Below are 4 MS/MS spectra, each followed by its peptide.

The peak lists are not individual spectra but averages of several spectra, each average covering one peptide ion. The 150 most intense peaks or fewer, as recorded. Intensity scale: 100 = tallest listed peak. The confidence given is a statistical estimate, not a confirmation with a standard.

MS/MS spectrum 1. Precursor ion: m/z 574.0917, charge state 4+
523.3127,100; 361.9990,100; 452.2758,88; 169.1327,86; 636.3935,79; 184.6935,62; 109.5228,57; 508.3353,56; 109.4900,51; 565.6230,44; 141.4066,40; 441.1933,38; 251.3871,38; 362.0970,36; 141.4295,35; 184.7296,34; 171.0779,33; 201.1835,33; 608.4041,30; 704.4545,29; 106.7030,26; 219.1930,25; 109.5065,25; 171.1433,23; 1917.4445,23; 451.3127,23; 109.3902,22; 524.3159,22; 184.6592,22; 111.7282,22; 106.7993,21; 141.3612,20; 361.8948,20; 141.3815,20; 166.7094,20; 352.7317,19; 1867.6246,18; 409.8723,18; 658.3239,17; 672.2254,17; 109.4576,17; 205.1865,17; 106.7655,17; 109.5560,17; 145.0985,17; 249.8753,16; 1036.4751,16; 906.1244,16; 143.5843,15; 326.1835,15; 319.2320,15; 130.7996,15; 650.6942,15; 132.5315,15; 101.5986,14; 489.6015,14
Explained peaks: y1 +K(itraq8) at 451.3127, y2 +G at 508.3353, y4 +PV at 704.4545, y4^2+ at 352.7317, b1 +(itraq8)-F at 452.2758, b2 +A at 523.3127, b3 +L at 636.3935, a3 at 608.4041, internal-PVED at 441.1933, b2 13C at 524.3159
Candidate: (itraq8)-FALPVEDMVLGLPVGK(itraq8) [0.90]
Formula: C93[13C]14H177N23[15N]2O27S
Monoisotopic mass: 2292.3377 Da
Matched intensity: 28%
Bond coverage: 6 of 15
Protein: Nitrate reductase [NADH] 2 (NIA2, P11035)

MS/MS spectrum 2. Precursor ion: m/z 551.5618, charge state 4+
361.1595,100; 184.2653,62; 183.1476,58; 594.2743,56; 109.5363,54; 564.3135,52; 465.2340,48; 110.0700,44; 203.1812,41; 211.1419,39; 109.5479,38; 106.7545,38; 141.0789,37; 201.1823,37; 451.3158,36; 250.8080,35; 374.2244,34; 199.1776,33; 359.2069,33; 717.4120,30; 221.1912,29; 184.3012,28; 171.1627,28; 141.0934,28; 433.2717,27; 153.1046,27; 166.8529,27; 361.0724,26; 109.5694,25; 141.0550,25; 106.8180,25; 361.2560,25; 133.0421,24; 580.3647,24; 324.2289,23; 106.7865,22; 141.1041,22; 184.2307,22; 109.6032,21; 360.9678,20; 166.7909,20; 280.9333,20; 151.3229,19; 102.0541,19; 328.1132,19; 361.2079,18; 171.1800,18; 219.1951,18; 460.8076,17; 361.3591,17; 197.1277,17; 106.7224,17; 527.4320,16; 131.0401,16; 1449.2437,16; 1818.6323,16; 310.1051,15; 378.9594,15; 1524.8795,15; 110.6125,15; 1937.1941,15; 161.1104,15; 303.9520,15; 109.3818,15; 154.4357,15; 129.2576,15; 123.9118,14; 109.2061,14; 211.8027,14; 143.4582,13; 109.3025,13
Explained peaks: y1 +K(itraq8) at 451.3158, y2 +E at 580.3647, y3 +H at 717.4120, y3^2+ at 359.2069, b1 +(itraq8)-C(cam) at 465.2340, b2 +E at 594.2743, Imm-E at 102.0541, Imm-H at 110.0700, Imm-C(cam) at 133.0421
Candidate: (itraq8)-C(cam)ELDDPLILIHEK(itraq8) [0.90]
Formula: C84[13C]14H163N23[15N]2O29S
Monoisotopic mass: 2202.2180 Da
Matched intensity: 16%
Bond coverage: 5 of 12
Protein: Chaperonin CPN60, mitochondrial (CPN60, P29197)

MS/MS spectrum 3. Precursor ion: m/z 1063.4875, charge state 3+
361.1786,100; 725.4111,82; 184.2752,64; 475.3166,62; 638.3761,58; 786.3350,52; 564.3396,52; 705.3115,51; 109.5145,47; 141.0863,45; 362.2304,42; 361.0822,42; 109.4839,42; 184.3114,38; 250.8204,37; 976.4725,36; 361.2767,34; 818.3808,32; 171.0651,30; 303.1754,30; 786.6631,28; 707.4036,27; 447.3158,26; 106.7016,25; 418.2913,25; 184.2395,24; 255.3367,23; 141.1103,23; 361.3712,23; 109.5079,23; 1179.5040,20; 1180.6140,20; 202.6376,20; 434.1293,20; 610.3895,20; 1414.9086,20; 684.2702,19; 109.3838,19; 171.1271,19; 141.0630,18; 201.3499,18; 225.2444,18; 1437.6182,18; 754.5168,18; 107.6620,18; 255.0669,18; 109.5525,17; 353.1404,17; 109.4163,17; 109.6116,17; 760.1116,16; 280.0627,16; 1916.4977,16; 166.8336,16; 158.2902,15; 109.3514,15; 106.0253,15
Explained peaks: y2 +QR at 303.1754, y6 at 705.3115, y7 +L at 818.3808, y9 +SA at 976.4725, b1 +(itraq8)-G at 362.2304, b2 +I at 475.3166, b3 +Y at 638.3761, b4 +S at 725.4111, b4-H2O at 707.4036, a2 at 447.3158, a3 at 610.3895
Candidate: (itraq8)-GIYSPNDEC(cam)IVDDSDDISALGSEEQR [0.90]
Formula: C124[13C]7H206N35[15N]O54S
Monoisotopic mass: 3187.4406 Da
Matched intensity: 27%
Bond coverage: 8 of 25
Protein: Fructose-1,6-bisphosphatase 1, chloroplastic (CFBP1, P25851)

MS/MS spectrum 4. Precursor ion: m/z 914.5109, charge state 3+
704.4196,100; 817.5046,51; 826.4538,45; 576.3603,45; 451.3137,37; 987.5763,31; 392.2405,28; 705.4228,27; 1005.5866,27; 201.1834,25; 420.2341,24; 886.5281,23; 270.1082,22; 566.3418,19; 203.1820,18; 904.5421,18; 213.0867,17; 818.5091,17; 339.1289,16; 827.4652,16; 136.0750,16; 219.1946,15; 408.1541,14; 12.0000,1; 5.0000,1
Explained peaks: y1 +K(itraq8) at 451.3137, y2 +D at 566.3418, y4 +PY at 826.4538, b1 +(itraq8)-S at 392.2405, b3 +IA at 576.3603, b4 +Q at 704.4196, b5 +I at 817.5046, b6 +S at 904.5421, b7 +T at 1005.5866, b6-H2O at 886.5281, b7-H2O at 987.5763, internal-PD at 213.0867, internal-PDG at 270.1082, Imm-Y at 136.0750, b4 13C at 705.4228, b5 13C at 818.5091, y4 13C at 827.4652
Candidate: (itraq8)-SIAQISTPDGSSLLLQPYDK(itraq8) [0.90]
Formula: C108[13C]14H201N29[15N]2O39
Monoisotopic mass: 2740.5108 Da
Matched intensity: 83%
Bond coverage: 9 of 19
Protein: Ribosome-recycling factor, chloroplastic (RRF, Q9M1X0)

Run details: Species of origin: Arabidopsis thaliana. Fragmentation = HCD.